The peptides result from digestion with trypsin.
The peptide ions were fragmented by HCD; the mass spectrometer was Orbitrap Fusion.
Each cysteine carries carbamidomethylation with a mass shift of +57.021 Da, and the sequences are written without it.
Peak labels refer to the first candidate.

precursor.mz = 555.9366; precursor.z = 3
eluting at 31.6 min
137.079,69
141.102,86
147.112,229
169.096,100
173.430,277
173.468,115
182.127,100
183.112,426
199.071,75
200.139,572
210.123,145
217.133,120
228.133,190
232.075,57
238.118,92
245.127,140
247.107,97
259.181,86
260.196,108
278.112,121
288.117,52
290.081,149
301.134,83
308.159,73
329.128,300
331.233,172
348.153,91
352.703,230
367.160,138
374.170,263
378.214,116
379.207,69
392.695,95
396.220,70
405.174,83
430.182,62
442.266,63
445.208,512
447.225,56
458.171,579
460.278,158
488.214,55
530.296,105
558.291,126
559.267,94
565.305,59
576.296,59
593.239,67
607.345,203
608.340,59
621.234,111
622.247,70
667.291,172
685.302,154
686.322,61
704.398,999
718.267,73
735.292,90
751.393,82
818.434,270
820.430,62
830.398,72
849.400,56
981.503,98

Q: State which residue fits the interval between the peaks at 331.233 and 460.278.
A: The distance between the peaks is 129.045, which fits the residue mass of glutamate (E), 129.043.

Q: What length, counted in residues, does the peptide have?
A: 14 residues in total.

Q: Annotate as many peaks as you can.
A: {"147.112": "y_1", "260.196": "y_2", "331.233": "y_3", "460.278": "y_4", "607.345": "y_5", "704.398": "y_6", "352.703": "y_6++", "818.434": "y_7", "981.503": "y_8", "228.133": "b_2", "396.220": "b_4", "685.302": "b_6", "442.266": "y_4-H2O", "210.123": "b_2-H2O", "308.159": "b_3-NH3", "378.214": "b_4-H2O", "667.291": "b_6-H2O", "200.139": "a_2", "141.102": "int PA-CO", "169.096": "int PA", "217.133": "int PF-CO", "232.075": "int AC", "245.127": "int PF", "278.112": "int YN", "290.081": "int CE", "329.128": "int PAC", "348.153": "int FEA", "374.170": "int PFE", "445.208": "int PFEA", "458.171": "int PACE", "488.214": "int NPFE", "558.291": "int PFEAI", "621.234": "int PACEY"}

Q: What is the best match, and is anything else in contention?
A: QVPACEYNPFEAIK
Confidence in the match: secure, 99%

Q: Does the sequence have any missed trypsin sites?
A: No.